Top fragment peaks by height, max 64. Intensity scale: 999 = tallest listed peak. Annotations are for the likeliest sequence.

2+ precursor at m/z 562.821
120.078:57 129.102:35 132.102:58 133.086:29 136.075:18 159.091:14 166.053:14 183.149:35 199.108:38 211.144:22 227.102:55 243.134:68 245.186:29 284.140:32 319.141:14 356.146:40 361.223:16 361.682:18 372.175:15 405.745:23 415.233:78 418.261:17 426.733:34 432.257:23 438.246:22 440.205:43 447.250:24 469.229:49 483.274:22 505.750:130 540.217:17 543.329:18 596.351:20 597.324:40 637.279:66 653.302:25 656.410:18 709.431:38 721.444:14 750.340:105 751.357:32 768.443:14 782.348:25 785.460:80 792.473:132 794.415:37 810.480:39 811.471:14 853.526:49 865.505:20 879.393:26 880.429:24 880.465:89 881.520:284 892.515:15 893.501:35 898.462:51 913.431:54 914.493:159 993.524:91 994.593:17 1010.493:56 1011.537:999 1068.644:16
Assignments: y8+ 1011.537, y7+ 914.493, b8+ 993.524, y6+ 785.460, y3+ 415.233, int EL 243.134, y1+ 132.102, int PE 227.102, b4+ 469.229, int PEE 356.146, int PEELK 597.324, int PE-CO 199.108, a2+ 183.149, int PW 284.140, b2+ 211.144, y4+ 543.329, y5+ 656.410, int EEL 372.175, Imm-W 159.091
Interpretation: IPEELKPWL
Estimated probability: 0.99
Modifications: none
Formula: C55H85N11O14
Cleavages seen: 7 of 8
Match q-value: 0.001
Order taken from the database: P7-W8

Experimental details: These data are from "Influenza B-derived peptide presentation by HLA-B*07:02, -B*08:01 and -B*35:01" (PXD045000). Sample organism: Homo sapiens. Conditions of this sample: strain: C1R.B*07:02; material: B-lymphoblastoid cells; genotype: transfected with HLA-B*07:02; treatment: uninfected; extract: HLA class I peptides immunopurified with W6/32 antibody; fraction: pool 1. The spectra come from peptides that were not subjected to protease digestion. Measurements were performed with Q Exactive as the instrument.